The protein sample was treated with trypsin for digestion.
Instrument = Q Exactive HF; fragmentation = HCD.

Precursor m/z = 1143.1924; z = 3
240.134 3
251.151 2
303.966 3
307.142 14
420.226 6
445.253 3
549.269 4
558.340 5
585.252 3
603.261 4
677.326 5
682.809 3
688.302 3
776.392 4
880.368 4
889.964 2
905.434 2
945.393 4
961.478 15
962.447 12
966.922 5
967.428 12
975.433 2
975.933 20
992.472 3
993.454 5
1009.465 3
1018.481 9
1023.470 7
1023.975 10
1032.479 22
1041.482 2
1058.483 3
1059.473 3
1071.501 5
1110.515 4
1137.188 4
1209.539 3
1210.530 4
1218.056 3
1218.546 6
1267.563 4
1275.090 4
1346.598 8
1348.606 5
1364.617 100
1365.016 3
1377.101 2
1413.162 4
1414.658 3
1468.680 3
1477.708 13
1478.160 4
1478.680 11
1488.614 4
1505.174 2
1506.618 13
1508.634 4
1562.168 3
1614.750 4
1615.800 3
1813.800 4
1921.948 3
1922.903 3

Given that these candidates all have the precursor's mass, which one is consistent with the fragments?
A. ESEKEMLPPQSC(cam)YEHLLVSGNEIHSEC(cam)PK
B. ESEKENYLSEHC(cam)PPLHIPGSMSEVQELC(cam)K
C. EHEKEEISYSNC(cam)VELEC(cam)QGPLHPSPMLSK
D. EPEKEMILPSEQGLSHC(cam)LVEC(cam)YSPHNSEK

(B)
Looking at matched b and y ions, we get 3 for A, 28 for B, 5 for C and 3 for D.

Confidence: confident
Fragment annotation:
y2	307.142
y3	420.226
y4	549.269
y5	677.326
y6	776.392
y7	905.434
y8	992.472
y10	1210.530
y11	1267.563
y12	1364.617
y12(2+)	682.809
y13	1477.708
y14	1614.750
y17	1921.948
y17(2+)	961.478
y18(2+)	1041.482
y21(2+)	1218.056
y24(2+)	1413.162
b5	603.261
b7	880.368
b8	993.454
b10	1209.539
b11	1346.598
b12	1506.618
b15	1813.800
b16(2+)	975.933
b17(2+)	1032.479
b21(2+)	1218.546
y25-H2O(2+)	1468.680
b5-H2O	585.252
b8-H2O	975.433
b12-H2O	1488.614
b16-H2O(2+)	966.922
b16-NH3(2+)	967.428
b17-H2O(2+)	1023.470
b17-NH3(2+)	1023.975
precursor-H2O(3+)	1137.188
int. LH	251.151
int. PPLH	445.253
int. PPLHI	558.340